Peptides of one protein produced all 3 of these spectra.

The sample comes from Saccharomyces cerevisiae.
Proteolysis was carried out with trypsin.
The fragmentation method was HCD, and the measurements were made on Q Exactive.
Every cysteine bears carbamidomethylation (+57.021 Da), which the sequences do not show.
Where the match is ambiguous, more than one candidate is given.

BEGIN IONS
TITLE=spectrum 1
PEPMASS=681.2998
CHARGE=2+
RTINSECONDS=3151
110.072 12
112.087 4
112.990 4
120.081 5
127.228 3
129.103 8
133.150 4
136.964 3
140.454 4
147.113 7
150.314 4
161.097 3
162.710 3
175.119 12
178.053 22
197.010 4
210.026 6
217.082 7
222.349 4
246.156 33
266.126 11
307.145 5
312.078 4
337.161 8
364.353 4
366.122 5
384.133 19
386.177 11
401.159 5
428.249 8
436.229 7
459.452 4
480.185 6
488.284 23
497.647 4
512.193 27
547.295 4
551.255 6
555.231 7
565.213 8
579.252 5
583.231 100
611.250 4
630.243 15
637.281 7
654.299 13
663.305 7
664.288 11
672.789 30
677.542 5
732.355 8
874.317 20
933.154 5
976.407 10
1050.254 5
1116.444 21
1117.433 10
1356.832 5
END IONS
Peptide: RNDEDEDLEAR
Probability: 0.99
Peak labels: 246.156 is y2; 672.789 is parent-NH3²⁺; 488.284 is y4; 1116.444 is b9; 874.317 is b7; 630.243 is b5; 175.119 is y1; 386.177 is b3; 732.355 is y6; 112.087 is immonium R-NH3

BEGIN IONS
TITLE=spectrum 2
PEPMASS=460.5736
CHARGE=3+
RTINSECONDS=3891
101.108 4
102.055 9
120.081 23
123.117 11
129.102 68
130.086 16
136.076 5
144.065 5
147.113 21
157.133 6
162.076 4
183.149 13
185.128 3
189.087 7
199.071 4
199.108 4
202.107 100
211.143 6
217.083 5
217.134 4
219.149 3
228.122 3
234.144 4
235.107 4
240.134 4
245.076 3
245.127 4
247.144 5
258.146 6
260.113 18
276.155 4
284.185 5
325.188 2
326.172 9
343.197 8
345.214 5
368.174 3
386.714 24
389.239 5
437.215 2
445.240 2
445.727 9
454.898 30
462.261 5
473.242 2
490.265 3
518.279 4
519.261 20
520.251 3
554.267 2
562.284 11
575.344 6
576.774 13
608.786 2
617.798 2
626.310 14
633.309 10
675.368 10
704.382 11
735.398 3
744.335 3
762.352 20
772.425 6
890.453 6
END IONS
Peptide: KVDFKEDELEK
Probability: 0.99
Peak labels: 129.102 is y1-H2O; 454.898 is parent-NH3³⁺; 120.081 is immonium F; 147.113 is y1; 519.261 is y8²⁺; 762.352 is y6; 130.086 is y1-NH3; 626.310 is y10²⁺; 576.774 is y9²⁺; 633.309 is y5; 445.727 is y7²⁺; 102.055 is immonium E; 326.172 is b3-NH3; 343.197 is b3; 890.453 is y7; 258.146 is y2-H2O; 211.143 is b2-NH3; 389.239 is y3; 276.155 is y2; 518.279 is y4; 101.108 is a1; 490.265 is b4; 744.335 is y6-H2O; 608.786 is b10-NH3²⁺; 325.188 is b3-H2O; 473.242 is b4-NH3; 437.215 is y7-NH3²⁺; 617.798 is y10-NH3²⁺

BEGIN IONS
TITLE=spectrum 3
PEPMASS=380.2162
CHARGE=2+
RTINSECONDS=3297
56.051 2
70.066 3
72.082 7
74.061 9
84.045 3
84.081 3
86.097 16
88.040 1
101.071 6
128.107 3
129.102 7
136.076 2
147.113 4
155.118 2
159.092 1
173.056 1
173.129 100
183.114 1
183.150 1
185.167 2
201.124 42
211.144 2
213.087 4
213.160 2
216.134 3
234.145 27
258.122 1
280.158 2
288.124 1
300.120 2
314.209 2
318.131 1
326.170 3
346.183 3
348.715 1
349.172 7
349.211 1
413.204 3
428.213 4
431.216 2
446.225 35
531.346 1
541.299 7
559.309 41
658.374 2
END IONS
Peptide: TVLPDSK
Probability: 0.99
Peak labels: 173.129 is a2; 201.124 is b2; 559.309 is y5; 446.225 is y4; 234.145 is y2; 86.097 is immonium L/I; 74.061 is a1; 72.082 is immonium V; 541.299 is y5-H2O; 129.102 is y1-H2O; 349.172 is y3; 147.113 is y1; 213.087 is internal-PD; 428.213 is y4-H2O; 326.170 is internal-LPD; 84.081 is immonium K-NH3; 70.066 is immonium P; 216.134 is y2-H2O; 413.204 is internal-LPDS; 300.120 is internal-PDS; 213.160 is internal-VL; 314.209 is b3; 280.158 is y5²⁺; 658.374 is y6; 211.144 is internal-LP; 185.167 is internal-VL-CO; 183.114 is b2-H2O; 183.150 is internal-LP-CO; 88.040 is immonium D

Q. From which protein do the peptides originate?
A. Nucleolar protein 12 (NOP12, Q08208).

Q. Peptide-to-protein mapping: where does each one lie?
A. TVLPDSK (43-49), RNDEDEDLEAR (90-100), KVDFKEDELEK (135-145).

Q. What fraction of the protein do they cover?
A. Residues covered: 29; residues in the protein: 459; coverage: 6%.